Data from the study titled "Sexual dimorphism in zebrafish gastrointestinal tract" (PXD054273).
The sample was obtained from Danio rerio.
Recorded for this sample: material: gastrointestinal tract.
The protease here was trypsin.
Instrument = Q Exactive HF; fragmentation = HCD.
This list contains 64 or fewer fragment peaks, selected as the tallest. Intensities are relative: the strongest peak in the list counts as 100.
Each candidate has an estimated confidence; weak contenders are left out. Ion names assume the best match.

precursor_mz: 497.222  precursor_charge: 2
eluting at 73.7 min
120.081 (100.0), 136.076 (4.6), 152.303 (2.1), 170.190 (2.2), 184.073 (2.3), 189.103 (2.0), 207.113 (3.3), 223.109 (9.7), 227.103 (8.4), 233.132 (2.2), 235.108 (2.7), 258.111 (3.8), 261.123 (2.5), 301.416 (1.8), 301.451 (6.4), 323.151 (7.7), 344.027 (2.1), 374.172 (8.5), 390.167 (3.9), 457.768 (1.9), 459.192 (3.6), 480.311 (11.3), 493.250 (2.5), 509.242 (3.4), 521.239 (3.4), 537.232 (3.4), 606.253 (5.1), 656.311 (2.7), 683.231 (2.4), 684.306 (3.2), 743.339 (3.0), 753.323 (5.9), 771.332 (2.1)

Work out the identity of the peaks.
y2 +FG at 223.109, b2 +YP at 261.123, b3 +E at 390.167, b4 +F at 537.232, b5 +F at 684.306, b6 +S at 771.332, b6-18 at 753.323, a2 at 233.132, a4 at 509.242, a5 at 656.311, a6 at 743.339, internal FS-28 at 207.113, internal PE at 227.103, internal FS at 235.108, internal PEF at 374.172, internal PEFF at 521.239, immonium F at 120.081, immonium Y at 136.076

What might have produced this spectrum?
YPEFFSFG
Confidence in the match: confident

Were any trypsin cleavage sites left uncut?
No, none.

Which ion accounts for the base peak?
For m/z 120.081, the assignment is immonium F: the immonium ion of phenylalanine.

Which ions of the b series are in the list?
b2, b3, b4, b5 and b6.

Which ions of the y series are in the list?
y2.